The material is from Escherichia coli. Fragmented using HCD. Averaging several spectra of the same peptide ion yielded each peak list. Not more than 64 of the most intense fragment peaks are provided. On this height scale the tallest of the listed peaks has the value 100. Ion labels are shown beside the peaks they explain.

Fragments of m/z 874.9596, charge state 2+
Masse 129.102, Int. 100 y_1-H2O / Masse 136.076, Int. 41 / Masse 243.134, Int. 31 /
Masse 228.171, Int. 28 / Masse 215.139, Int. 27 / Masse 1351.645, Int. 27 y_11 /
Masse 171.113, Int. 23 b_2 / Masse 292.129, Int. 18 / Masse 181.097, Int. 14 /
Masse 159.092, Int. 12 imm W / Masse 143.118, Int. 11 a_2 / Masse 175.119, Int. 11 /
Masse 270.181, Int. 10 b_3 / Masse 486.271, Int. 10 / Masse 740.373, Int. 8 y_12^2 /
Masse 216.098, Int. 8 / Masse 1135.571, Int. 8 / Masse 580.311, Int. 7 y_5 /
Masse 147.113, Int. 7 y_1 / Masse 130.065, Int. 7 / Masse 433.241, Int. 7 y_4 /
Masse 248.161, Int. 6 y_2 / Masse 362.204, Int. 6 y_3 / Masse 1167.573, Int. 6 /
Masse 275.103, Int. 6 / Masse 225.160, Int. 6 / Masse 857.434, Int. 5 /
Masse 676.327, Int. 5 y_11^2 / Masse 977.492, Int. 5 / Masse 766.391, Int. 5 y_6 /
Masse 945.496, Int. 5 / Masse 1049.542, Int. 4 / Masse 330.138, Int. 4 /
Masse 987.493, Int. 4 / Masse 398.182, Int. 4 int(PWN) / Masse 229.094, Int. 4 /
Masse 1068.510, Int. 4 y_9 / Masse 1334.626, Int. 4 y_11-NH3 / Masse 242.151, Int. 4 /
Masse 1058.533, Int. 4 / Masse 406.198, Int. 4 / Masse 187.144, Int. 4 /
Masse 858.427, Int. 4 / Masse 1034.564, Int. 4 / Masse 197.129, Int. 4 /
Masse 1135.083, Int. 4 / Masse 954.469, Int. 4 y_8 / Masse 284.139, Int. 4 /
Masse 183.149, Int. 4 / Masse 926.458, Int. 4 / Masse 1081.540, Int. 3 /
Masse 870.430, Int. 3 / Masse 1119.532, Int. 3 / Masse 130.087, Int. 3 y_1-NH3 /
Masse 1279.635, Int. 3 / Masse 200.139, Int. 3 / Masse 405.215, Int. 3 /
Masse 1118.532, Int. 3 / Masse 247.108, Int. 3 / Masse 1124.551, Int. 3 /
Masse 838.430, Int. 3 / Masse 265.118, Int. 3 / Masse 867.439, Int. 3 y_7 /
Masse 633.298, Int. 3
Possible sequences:
1) GIVKPWNSTWFANTK (0.99)
Modifications: none; Monoisotopic mass: 1747.9046 Da; Matched intensity: 44%; Bond coverage: 12 of 14; Organism: Escherichia coli; Residues the ladder does not order: G1-I2, P5-W6